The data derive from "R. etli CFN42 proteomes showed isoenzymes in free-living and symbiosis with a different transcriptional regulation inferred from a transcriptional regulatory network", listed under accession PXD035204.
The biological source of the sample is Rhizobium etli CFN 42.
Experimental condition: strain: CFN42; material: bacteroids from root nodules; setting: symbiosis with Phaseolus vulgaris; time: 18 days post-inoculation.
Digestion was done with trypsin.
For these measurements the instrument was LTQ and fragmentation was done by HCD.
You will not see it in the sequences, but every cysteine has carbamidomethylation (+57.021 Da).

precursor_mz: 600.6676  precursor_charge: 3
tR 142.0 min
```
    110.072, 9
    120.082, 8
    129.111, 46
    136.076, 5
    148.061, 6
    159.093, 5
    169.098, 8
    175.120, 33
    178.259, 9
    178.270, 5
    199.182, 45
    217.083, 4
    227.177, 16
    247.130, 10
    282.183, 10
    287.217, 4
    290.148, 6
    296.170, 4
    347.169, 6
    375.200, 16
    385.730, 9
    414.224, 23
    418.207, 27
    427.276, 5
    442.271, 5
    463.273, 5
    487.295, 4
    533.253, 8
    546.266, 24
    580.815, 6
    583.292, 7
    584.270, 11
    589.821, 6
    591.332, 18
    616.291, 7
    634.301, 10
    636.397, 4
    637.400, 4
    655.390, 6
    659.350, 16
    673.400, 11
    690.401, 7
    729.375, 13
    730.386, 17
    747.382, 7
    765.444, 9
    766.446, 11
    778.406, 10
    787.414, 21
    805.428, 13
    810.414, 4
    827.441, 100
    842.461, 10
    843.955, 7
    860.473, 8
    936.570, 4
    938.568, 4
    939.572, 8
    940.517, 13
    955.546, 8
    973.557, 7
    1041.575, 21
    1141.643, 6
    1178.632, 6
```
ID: LLTFFHTIPAIQQDR, probability 0.99
Modifications: none
Formula: C84H130N22O22
Theoretical neutral mass: 1798.9730 Da
Precursor mass error: +4.4 ppm
Intensity explained: 61%
Bonds covered: 12 of 14
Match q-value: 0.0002
Taxon: Rhizobium etli
Peaks accounted for: y7 827.441; a2 199.182; y1 175.120; y3 418.207; y4 546.266; y7^2+ 414.224; y13^2+ 787.414; y9 1041.575; y6 730.386; b2 227.177; y5 659.350; y8 940.517; b7-H2O 842.461; y13-H2O^2+ 778.406; int IPA 282.183; immonium H 110.072; immonium F 120.082; b7 860.473; int PA 169.098; b8-H2O 955.546; int TFFH 533.253; y14^2+ 843.955; b8 973.557; y10^2+ 589.821; y2 290.148; y10-H2O^2+ 580.815; b10 1141.643; y10 1178.632; y7-NH3 810.414